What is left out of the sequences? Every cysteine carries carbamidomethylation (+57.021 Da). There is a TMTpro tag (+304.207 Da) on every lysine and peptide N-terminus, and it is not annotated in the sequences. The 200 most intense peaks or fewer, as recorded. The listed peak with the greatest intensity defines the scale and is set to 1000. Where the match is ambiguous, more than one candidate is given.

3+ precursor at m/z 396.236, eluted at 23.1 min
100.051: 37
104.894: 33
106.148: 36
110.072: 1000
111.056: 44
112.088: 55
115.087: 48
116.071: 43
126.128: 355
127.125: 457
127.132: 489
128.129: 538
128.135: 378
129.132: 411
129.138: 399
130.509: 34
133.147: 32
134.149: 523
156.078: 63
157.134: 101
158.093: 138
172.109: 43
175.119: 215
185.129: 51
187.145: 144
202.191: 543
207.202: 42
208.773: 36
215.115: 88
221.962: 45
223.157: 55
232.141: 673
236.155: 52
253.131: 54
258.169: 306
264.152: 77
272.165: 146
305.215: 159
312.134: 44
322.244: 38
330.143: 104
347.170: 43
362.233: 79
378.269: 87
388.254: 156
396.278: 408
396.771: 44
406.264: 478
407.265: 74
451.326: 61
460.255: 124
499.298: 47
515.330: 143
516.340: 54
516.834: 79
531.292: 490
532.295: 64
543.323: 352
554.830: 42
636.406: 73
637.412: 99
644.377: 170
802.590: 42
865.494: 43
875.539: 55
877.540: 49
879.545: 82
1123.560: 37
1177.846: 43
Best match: THIALDGR, secure
Modified residues: only the fixed ones
Theoretical neutral mass: 1185.6791 Da
Backbone bonds with an ion: 7 of 7
Residues the ladder does not order: none
Interpreted peaks: [(110.072, "imm(H)"), (232.141, "y2"), (128.129, "reporter ion"), (134.149, "reporter ion"), (531.292, "y5"), (127.132, "reporter ion"), (406.264, "b1"), (127.125, "reporter ion"), (129.132, "reporter ion"), (129.138, "reporter ion"), (128.135, "reporter ion"), (126.128, "reporter ion"), (543.323, "b2"), (175.119, "y1"), (644.377, "y6"), (305.215, "whole tag"), (272.165, "b2^2"), (515.330, "a2"), (158.093, "y1-NH3"), (460.255, "y4"), (330.143, "y3-NH3"), (157.134, "int IA-CO"), (215.115, "y2-NH3"), (378.269, "a1"), (407.265, "b1 13C"), (532.295, "y5 13C"), (112.088, "imm(R-NH3)"), (185.129, "int IA"), (347.170, "y3"), (133.147, "reporter ion")]

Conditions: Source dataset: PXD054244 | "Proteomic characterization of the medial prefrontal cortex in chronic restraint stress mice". The sample is from Mus musculus. Recorded for this sample: material: medial prefrontal cortex. Enzyme: trypsin. MS/MS acquired on Orbitrap Fusion Lumos.